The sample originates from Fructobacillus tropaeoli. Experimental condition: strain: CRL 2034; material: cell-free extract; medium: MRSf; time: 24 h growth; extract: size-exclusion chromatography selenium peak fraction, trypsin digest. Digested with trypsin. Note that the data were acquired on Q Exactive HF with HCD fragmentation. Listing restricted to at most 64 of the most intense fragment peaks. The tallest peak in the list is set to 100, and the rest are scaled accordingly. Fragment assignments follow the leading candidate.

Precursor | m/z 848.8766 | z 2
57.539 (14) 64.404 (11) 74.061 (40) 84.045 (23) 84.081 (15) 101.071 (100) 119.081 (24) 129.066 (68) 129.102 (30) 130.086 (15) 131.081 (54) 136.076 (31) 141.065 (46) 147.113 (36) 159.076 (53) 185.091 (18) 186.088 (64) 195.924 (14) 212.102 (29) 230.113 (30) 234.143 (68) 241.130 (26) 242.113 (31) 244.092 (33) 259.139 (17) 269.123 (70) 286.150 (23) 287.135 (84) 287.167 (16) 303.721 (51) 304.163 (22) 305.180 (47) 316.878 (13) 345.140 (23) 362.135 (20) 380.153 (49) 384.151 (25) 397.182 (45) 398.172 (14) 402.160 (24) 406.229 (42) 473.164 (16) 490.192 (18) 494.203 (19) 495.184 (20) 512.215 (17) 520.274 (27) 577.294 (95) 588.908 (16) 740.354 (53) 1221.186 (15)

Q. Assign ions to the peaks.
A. T immonium = 74.061, Q-NH3 immonium = 84.045, K-NH3 immonium = 84.081, a2 = 101.071, b2 = 129.066, y1-H2O = 129.102, y1-NH3 = 130.086, internal GT-CO = 131.081, Y immonium = 136.076, internal GT-H2O = 141.065, y1 = 147.113, internal GT = 159.076, b3 = 186.088, internal TQ-H2O = 212.102, internal TQ = 230.113, y2 = 234.143, internal QD = 244.092, a4 = 259.139, b4-H2O = 269.123, b4 = 287.135, y3-H2O = 287.167, y3 = 305.180, internal TQD = 345.140, b5-H2O = 397.182, internal GTQD = 402.160, y4 = 406.229, b6-H2O = 512.215, y5 = 520.274, y6 = 577.294, y7 = 740.354

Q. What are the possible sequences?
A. GAGTQDYTYYGNTASK (0.99)

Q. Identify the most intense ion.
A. The signal at m/z 101.071 is annotated a2: the first 2 residues (GA), charge 1+, minus CO.

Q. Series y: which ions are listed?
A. y1, y2, y3, y4, y5, y6 and y7.

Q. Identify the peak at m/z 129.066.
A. At m/z 129.066: b2, corresponding to the first 2 residues (GA), charge 1+.